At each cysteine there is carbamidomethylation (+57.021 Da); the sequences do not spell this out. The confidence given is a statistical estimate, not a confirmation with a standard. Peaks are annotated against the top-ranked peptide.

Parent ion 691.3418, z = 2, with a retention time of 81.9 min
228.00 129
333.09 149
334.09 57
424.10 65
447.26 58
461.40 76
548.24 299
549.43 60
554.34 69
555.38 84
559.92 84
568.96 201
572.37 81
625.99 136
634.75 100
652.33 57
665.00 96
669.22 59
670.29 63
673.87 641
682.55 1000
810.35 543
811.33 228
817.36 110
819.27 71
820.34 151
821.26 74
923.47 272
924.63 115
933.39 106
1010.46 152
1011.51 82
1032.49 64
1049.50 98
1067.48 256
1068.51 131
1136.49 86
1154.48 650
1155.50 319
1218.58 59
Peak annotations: {"333.09": "y2 +WK", "461.40": "y3 +Q", "548.24": "y4 +S", "810.35": "y6 +DF", "923.47": "y7 +L", "1010.46": "y8 +S", "1067.48": "y9 +G", "1154.48": "y10 +S", "634.75": "y11^2+ +N", "228.00": "b2 +IN", "572.37": "b6", "1049.50": "b10", "1136.49": "y10-18", "568.96": "y10-18^2+", "625.99": "y11-18^2+", "554.34": "b6-18", "669.22": "b7-18", "670.29": "b7-17", "817.36": "b8-17", "1032.49": "b10-17", "1218.58": "b11-17", "682.55": "p-18^2+", "549.43": "y4 M+1", "811.33": "y6 M+1", "924.63": "y7 M+1", "1011.51": "y8 M+1", "1068.51": "y9 M+1", "1155.50": "y10 M+1"}
Sequence: INSGSLDFSQWK
Est. probability: 99%
Modified residues: none | Formula: C62H92N16O20 | Precursor mass error: +1.2 ppm | Matched intensity: 78% | Protein match: G-D-glutamyl-meso-diaminopimelate peptidase (HNR31_000222, A0A7V9Z3T7) | Location: 222-233 | Taxon: Thermaerobacillus caldiproteolyticus | Observed mass: 1380.669 Da | Residues the ladder does not order: D7-F8, W11-K12

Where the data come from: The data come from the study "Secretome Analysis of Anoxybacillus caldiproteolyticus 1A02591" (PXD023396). Derived from Thermaerobacillus caldiproteolyticus. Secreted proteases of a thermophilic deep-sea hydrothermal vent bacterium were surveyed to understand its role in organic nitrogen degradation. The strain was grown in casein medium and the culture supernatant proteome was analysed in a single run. Experimental condition: strain: 1A02591; material: culture supernatant (secretome); medium: casein medium (0.3% casein, 0.2% yeast extract, artificial seawater, pH 7.5); time: 12 h growth at 55°C; extract: TCA/acetone precipitated proteins, trypsin digest; genome: JAEILW000000000. Enzyme used for proteolysis: trypsin. Peptides were fragmented with CID and the spectra were recorded on LTQ Orbitrap Elite. The fragment scans are low resolution (about ±0.5 m/z).